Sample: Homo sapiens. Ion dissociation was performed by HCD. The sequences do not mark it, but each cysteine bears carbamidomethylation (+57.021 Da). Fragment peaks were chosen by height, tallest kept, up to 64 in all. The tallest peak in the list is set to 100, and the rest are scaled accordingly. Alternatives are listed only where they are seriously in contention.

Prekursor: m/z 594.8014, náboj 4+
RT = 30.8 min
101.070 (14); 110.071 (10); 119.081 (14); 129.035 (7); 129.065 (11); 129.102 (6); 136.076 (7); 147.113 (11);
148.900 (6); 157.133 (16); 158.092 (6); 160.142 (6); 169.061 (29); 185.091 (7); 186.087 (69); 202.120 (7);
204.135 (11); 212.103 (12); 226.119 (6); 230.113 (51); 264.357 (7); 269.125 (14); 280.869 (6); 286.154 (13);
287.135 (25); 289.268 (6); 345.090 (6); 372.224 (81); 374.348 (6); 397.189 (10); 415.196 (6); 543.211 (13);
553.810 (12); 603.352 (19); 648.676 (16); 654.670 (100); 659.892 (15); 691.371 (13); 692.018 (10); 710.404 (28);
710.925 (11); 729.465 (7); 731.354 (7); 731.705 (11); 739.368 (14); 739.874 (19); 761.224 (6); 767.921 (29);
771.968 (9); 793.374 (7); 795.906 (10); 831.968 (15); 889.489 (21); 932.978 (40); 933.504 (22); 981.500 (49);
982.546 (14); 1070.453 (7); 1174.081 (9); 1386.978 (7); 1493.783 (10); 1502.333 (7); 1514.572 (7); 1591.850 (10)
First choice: GQTQPSDQDTLVQRAEHIPAGK
Est. probability: 0.99
Chemical formula: C99H162N32O36 | Theoretical neutral mass: 2375.1829 Da | Precursor error: -2.7 ppm | Protein's organism: Homo sapiens | Precursor neutral mass: 2375.176 Da | Order taken from the database: G1-Q2, S6-Q8, Q13-I18, P19-A20
Fragment matches: 101.070 [Imm-Q]; 110.071 [Imm-H]; 129.065 [internal-AG]; 129.102 [y1-H2O]; 147.113 [y1]; 158.092 [a2]; 169.061 [b2-NH3]; 185.091 [internal-PS]; 186.087 [b2]; 202.120 [internal-QT-CO]; 204.135 [y2]; 212.103 [internal-QT-H2O]; 226.119 [internal-QP]; 230.113 [internal-QT]; 269.125 [b3-H2O]; 287.135 [b3]; 372.224 [y4]; 397.189 [b4-H2O]; 415.196 [b4]; 553.810 [y10^2]; 603.352 [y11^2]; 654.670 [y18^3]; 659.892 [y12^2]; 710.404 [y13^2]; 767.921 [y14^2]; 932.978 [y17^2]; 981.500 [y18^2]